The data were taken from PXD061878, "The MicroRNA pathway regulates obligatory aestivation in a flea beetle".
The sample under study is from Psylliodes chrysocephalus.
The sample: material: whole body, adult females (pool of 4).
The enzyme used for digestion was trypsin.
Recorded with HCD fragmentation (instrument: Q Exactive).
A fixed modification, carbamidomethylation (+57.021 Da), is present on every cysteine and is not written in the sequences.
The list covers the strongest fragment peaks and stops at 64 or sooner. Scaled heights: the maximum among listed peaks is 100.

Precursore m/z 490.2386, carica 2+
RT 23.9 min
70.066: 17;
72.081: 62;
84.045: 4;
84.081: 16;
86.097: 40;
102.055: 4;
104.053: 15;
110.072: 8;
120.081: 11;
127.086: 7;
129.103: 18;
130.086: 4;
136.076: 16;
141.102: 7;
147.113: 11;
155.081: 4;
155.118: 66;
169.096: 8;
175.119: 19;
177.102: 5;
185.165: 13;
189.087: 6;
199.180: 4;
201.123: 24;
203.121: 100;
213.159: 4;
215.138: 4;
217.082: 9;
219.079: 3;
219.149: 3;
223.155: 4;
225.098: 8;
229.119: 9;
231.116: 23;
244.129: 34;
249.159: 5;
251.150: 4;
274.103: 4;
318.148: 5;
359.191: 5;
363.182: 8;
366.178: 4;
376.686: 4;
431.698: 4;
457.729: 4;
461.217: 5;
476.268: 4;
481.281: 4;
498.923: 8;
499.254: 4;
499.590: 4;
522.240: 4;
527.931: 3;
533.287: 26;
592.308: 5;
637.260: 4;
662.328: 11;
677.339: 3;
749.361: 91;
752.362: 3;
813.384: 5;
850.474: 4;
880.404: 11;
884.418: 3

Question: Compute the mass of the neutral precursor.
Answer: 978.463 Da, calculated as (m/z − 1.00728) × 2.

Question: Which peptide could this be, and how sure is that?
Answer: VMSEGLGMR (prob. 99%)

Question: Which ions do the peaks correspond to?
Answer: 203.121 a_2+; 749.361 y_7+; 72.081 imm. V; 86.097 imm. L/I; 533.287 y_5+; 231.116 b_2+; 175.119 y_1+; 104.053 imm. M; 880.404 y_8+; 662.328 y_6+; 217.082 internal SE; 363.182 y_3+; 189.087 internal SE-CO; 318.148 b_3+; 84.045 imm. E-H2O; 274.103 internal SEG; 431.698 y_8-H2O++; 476.268 y_4+; 102.055 imm. E; 366.178 y_7-H2O++; 219.079 internal MS